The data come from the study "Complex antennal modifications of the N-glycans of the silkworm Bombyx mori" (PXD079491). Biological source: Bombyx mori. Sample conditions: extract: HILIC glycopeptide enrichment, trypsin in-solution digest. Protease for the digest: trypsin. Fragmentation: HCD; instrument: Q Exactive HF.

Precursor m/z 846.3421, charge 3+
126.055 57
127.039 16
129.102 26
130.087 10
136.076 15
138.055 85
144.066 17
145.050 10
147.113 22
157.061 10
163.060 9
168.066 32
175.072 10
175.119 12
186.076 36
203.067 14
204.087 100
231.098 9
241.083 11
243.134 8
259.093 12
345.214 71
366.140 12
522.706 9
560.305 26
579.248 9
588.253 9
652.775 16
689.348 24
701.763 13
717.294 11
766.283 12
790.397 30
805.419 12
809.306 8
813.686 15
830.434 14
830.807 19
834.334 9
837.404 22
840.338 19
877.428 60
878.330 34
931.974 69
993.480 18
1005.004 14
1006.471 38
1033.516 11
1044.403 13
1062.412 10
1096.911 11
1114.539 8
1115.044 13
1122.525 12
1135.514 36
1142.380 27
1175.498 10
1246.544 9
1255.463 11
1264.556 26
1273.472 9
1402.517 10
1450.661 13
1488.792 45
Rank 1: SDGDDRYS(+79.97)PSLEEESTESQPTK [very high]
Modifications: phosphorylation on S8
Molecular formula: C99H154N27O49P
Calculated mass: 2536.0126 Da
Precursor mass error: -3.2 ppm
Explained intensity: 50%
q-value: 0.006
From protein: Uncharacterized protein (A0A8R1WHV7)
Neutral mass: 2536.004 Da
Peak identities: 129.102 is y1-H2O | 130.087 is y1-NH3 | 136.076 is immonium Y | 147.113 is y1 | 175.072 is a2 | 203.067 is b2 | 231.098 is int(TE) | 241.083 is int(EE-H2O) | 243.134 is int(LE) | 259.093 is int(EE) | 345.214 is y3 | 560.305 is y5 | 588.253 is b11-H3PO4++ | 652.775 is b12-H3PO4++ | 689.348 is y6 | 701.763 is b12++ | 717.294 is b13-H3PO4++ | 766.283 is b13++ | 790.397 is y7 | 809.306 is b7 | 813.686 is parent-H3PO4+++ | 830.807 is b14++ | 840.338 is parent-H2O+++ | 877.428 is y8 | 878.330 is b8-H3PO4 | 1006.471 is y9 | 1062.412 is b10-H3PO4 | 1096.911 is b19++ | 1135.514 is y10 | 1142.380 is b10-H2O | 1175.498 is b11-H3PO4 | 1246.544 is y11-H2O | 1255.463 is b11-H2O | 1264.556 is y11 | 1273.472 is b11 | 1402.517 is b12